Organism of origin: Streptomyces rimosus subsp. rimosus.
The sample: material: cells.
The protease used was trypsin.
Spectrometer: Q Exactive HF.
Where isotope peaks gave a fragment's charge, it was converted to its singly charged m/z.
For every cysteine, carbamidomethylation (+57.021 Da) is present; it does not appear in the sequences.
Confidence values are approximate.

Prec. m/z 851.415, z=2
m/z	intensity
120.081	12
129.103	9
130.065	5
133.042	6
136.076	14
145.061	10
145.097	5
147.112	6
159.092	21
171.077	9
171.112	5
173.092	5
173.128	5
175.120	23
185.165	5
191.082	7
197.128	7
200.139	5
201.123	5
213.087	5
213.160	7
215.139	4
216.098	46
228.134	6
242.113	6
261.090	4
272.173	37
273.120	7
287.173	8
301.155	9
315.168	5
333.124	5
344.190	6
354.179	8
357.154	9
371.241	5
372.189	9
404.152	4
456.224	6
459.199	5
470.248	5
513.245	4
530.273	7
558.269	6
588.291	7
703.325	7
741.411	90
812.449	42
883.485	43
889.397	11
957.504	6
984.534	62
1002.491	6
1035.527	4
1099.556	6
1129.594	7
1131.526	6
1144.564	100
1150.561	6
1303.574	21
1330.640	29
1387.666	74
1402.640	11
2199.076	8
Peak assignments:
m/z 175.12: y1 +R
m/z 272.17: y2 +P
m/z 371.24: y3 +V
m/z 741.41: y6 +PCL
m/z 812.45: y7 +A
m/z 883.49: y8 +A
m/z 984.53: y9 +T
m/z 1144.56: y10 +C
m/z 1330.64: y11 +W
m/z 1387.67: y12 +G
m/z 145.06: b2 +SG
m/z 216.10: b3 +A
m/z 315.17: b4 +V
m/z 372.19: b5 +G
m/z 558.27: b6 +W
m/z 354.18: b5-H2O
m/z 287.17: a4
m/z 530.27: a6
m/z 145.10: internal TA-CO
m/z 171.11: internal AV
m/z 173.09: internal TA
m/z 185.17: internal LV-CO
m/z 197.13: internal VP
m/z 213.16: internal LV
m/z 228.13: internal GAV
m/z 333.12: internal CTA
m/z 470.25: internal PCLV
m/z 133.04: imm(C(cam))
m/z 159.09: imm(W)
Top candidate: SGAVGWCTAAPCLVPR 0.99
Formula: C73H116N22O21S2
Intensity explained: 73%
Bond coverage: 12 of 15
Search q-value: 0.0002
Protein match: 4-hydroxy-tetrahydrodipicolinate synthase (dapA1, A0ABY3YRZ6)
Residues: 205-220
Stretches of unproven order: S1-G2, P11-L13